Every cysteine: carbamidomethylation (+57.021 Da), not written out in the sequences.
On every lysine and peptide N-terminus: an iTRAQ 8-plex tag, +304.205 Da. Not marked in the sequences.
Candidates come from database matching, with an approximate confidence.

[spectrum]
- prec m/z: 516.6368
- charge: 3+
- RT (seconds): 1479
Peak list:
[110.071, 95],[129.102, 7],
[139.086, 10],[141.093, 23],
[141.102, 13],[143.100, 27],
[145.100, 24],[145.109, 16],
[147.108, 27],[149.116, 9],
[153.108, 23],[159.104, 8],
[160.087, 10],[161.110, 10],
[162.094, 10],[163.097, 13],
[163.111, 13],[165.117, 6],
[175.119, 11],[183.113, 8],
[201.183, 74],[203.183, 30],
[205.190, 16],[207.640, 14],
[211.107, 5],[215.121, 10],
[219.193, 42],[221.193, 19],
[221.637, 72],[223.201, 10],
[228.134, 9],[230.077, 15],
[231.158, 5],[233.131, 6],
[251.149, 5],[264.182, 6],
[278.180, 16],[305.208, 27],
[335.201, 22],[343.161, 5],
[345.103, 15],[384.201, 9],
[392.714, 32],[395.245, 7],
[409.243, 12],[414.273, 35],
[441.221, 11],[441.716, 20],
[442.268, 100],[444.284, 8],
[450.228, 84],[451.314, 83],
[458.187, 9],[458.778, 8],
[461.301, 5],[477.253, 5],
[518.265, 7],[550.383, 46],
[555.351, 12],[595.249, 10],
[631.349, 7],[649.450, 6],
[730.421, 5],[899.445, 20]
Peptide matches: {"HLNDDVVK": "high, 99%"}
Modified residues: only the fixed ones
Theoretical neutral mass: 1546.8929 Da
Intensity explained: 56%
Bonds covered: 7 of 7
Source protein: Caveolin-1 (CAV1, Q03135)
Taxon: Homo sapiens
Peaks accounted for:
ion	m/z
imm. H	110.071
b1^2	221.637
LN internal	228.134
ND internal	230.077
b2^2	278.180
tag ion	305.208
b3^2	335.201
LND internal	343.161
NDD internal	345.103
b4-NH3^2	384.201
b4^2	392.714
a1	414.273
b5-H2O^2	441.221
b5-NH3^2	441.716
b1	442.268
b5^2	450.228
y1	451.314
LNDD internal	458.187
y2	550.383
b2	555.351
y3	649.450
b5	899.445

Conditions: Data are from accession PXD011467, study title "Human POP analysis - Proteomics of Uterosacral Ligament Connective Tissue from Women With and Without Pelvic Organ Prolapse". Sample origin: Homo sapiens. The sample: material: uterosacral ligament connective tissue. Proteins were digested with trypsin. Instrument = Q Exactive.